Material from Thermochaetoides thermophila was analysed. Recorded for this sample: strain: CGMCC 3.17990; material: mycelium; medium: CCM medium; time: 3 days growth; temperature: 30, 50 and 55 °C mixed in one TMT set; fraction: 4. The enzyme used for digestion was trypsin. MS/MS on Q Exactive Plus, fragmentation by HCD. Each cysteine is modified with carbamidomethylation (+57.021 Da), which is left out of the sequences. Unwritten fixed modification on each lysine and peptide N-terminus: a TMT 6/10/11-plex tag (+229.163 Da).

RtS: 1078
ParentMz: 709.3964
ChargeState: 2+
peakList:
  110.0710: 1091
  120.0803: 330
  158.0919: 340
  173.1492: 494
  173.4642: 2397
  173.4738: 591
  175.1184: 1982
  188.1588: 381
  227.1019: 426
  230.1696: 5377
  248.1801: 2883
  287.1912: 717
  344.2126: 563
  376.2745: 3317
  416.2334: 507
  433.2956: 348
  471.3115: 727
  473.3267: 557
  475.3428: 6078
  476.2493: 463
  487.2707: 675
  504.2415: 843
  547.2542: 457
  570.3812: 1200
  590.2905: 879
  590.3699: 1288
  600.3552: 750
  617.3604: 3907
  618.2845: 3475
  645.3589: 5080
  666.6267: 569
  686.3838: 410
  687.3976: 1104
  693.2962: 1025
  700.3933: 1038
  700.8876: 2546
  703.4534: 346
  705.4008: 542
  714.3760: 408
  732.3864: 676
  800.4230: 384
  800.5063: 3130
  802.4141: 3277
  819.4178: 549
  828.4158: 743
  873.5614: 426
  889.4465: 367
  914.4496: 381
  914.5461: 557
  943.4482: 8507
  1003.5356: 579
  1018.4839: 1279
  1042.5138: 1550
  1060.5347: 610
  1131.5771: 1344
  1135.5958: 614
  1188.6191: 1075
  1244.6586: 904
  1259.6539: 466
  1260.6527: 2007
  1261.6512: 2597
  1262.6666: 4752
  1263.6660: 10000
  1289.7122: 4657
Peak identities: 175.12 (y1) | 617.36 (y5) | 287.19 (b1) | 416.23 (b2) | 487.27 (b3) | 600.36 (b4) | 158.09 (y1-NH3) | 714.38 (y6-NH3) | 800.42 (y7-H2O) | 700.39 (p-H2O++) | 700.89 (p-NH3++) | 230.17 (whole tag)
Peptide candidates:
1. GEALSNSELIR [90%]
Calculated monoisotopic mass: 1416.7775 Da | Precursor mass error: +0.5 ppm | Share of listed intensity explained: 17% | Bonds covered: 6 of 10 | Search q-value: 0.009 | Species: Chaetomium thermophilum | Measured neutral mass: 1416.778 Da | Order taken from the database: S5-N6, S7-I10